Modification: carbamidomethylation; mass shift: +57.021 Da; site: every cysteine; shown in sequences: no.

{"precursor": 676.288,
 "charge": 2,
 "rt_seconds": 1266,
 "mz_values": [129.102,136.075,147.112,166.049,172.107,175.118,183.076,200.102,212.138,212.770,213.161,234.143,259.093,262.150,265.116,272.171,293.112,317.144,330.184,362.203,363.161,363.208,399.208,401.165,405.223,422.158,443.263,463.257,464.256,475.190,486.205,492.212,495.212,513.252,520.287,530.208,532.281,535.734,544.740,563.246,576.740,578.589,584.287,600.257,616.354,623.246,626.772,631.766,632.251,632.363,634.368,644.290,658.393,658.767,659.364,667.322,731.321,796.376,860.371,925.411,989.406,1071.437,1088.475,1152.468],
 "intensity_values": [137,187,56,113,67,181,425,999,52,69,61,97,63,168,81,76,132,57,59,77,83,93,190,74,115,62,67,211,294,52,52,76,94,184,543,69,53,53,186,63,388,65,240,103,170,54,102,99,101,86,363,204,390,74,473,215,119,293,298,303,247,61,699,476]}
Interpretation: AQYEEM[Oxidation]ANHSR
How sure: 99%
Lower-ranked matches: n/a
Cleavages seen: 9 of 10 | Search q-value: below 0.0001 | From protein: Keratin, type II cytoskeletal 7 (Krt7, Q9DCV7) | Residues: 260-270 | Taxon: Mus musculus | Observed mass: 1350.561 Da | Residues whose order the peaks leave open: A1-Q2
Annotation: immonium Y = 136.075, a2 = 172.107, y1 = 175.118, b2-NH3 = 183.076, b2 = 200.102, internal EE = 259.093, y2 = 262.150, internal YE-CO = 265.116, internal YE = 293.112, b3 = 363.161, y3 = 399.208, y8-H2O++ = 486.205, b4 = 492.212, y8++ = 495.212, y4 = 513.252, y9-CH4SO++ = 544.740, y9++ = 576.740, y5 = 584.287, y10-H2O++ = 631.766, y10-NH3++ = 632.251, p-CH4SO++ = 644.290, y6-CH4SO = 667.322, y6 = 731.321, y7 = 860.371, y8-CH4SO = 925.411, y8 = 989.406, y9-CH4SO = 1088.475, y9 = 1152.468

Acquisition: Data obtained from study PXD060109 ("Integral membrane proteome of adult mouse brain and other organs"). The biological source of the sample is Mus musculus. The sample: genotype: wild type; material: lung; extract: integral membrane fraction (carbonate-extracted); time: adult. Protease: trypsin.